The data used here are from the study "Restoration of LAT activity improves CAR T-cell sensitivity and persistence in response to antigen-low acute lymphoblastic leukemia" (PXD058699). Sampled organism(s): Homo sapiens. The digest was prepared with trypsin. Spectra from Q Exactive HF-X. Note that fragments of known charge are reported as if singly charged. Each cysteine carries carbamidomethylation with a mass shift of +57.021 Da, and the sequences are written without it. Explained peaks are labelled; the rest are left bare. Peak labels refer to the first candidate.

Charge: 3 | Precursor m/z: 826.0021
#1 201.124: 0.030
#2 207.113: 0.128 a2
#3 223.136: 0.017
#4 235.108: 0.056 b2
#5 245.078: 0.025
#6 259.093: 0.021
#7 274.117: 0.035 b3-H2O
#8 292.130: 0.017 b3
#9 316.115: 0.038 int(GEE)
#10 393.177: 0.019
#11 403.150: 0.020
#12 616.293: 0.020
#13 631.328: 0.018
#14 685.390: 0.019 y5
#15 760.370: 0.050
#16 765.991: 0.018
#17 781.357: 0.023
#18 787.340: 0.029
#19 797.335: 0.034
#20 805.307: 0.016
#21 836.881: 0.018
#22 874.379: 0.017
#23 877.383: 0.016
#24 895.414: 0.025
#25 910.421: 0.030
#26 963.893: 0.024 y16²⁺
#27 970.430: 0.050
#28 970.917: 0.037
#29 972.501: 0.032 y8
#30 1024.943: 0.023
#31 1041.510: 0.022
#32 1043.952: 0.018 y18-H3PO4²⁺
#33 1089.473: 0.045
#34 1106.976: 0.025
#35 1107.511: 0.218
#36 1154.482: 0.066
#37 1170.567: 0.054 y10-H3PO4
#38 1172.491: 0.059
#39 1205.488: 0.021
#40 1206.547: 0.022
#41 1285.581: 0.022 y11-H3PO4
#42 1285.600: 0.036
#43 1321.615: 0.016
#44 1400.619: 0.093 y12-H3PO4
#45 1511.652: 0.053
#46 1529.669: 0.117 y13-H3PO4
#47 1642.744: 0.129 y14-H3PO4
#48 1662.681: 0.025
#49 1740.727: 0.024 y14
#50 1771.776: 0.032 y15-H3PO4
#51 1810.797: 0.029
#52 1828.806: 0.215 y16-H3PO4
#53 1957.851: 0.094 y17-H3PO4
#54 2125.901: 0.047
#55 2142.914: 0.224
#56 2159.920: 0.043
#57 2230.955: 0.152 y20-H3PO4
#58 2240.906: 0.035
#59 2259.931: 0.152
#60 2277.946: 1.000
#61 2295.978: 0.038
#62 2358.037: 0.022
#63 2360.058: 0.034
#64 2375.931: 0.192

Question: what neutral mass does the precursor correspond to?
Subtract 1.00728 from the m/z and multiply the result by 3: 2474.984 Da.

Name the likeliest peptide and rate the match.
FSGEEGEIEDDES[Phospho]GTENR[Label:13C(6)]EEK[Label:2H(4)] - good, 95%

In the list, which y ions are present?
y5, y8, y14 and y16.